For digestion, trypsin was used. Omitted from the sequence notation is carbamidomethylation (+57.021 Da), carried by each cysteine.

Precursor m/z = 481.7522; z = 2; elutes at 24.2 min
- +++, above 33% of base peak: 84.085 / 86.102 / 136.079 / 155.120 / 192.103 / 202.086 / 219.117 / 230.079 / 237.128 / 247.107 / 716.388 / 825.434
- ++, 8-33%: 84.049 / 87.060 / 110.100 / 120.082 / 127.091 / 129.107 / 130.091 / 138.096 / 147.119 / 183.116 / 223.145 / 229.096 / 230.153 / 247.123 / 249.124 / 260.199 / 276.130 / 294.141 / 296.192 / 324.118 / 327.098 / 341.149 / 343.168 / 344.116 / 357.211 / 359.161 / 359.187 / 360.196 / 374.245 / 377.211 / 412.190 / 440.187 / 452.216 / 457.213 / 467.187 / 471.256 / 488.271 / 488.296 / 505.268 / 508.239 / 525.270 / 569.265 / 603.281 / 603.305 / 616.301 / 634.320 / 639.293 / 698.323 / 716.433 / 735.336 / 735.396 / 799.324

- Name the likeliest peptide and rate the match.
  M(ox)VLDNNLK
Match probability: 90%

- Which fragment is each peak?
  a2	219.117
y6	716.388
b2	247.107
y2	260.199
y5	603.305
b3	360.196
b2-18	229.096
b4-18	457.213
y3-17	357.211
y3	374.245
y4-17	471.256
int DNN	344.116

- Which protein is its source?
  5'-nucleotidase, lipoprotein e(P4) family (RGC53_03100, A0AAW8XEP0, Helicobacter pylori), residues 54 to 61 (other genes whose proteins hold it: 2).

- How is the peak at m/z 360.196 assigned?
  The peak at m/z 360.196 is the ion b3, which here means the first 3 residues (MVL), charge 1+.